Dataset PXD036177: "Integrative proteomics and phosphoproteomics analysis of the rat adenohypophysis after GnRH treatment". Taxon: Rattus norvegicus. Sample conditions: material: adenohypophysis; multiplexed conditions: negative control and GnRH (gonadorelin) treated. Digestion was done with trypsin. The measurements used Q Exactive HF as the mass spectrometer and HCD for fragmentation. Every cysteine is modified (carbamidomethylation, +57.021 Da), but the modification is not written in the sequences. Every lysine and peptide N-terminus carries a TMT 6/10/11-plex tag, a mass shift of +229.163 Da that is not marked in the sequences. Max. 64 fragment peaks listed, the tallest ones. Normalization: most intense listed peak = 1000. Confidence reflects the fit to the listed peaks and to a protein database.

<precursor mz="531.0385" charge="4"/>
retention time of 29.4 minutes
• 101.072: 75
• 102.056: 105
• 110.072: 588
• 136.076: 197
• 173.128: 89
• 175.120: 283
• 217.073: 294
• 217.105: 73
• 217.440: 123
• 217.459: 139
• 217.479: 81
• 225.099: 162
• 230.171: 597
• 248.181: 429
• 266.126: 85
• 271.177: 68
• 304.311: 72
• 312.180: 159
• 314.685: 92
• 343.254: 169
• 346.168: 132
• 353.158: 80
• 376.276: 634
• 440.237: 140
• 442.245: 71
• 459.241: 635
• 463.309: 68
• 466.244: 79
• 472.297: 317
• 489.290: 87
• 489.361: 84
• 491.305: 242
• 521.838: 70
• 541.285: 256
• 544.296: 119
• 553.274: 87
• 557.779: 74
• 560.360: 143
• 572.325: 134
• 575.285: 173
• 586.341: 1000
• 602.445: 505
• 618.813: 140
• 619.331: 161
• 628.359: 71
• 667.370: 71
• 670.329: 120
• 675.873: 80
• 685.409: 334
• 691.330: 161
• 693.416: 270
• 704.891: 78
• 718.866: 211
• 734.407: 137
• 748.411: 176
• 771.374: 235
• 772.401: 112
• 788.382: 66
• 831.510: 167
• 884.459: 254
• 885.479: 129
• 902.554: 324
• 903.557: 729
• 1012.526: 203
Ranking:
* LENVSLSHQLTETQHR | 99%
Modified residues: only the fixed ones | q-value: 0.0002 | From protein: Golgin A3 (Golga3, D3ZLD5) | Observed mass: 2120.125 Da | Order taken from the database: S5-L6
Assigned peaks: 175.120 [y1], 312.180 [y2], 440.237 [y3], 541.285 [y4], 670.329 [y5], 771.374 [y6], 884.459 [y7], 1012.526 [y8], 575.285 [y9++], 618.813 [y10++], 718.866 [y12++], 343.254 [b1], 472.297 [b2], 586.341 [b3], 685.409 [b4], 675.873 [b10++], 667.370 [b10-NH3++], 353.158 [SHQ internal], 466.244 [LSHQ internal], 101.072 [immonium Q], 102.056 [immonium E], 110.072 [immonium H], 230.171 [tag ion]
Apparently also in the isolation window: EANM(+15.99)PLPGYK/3 at m/z 531.96, with 376.276 [y1], 544.296 [b3], 691.330 [b4], 693.416 [y4], 788.382 [b5]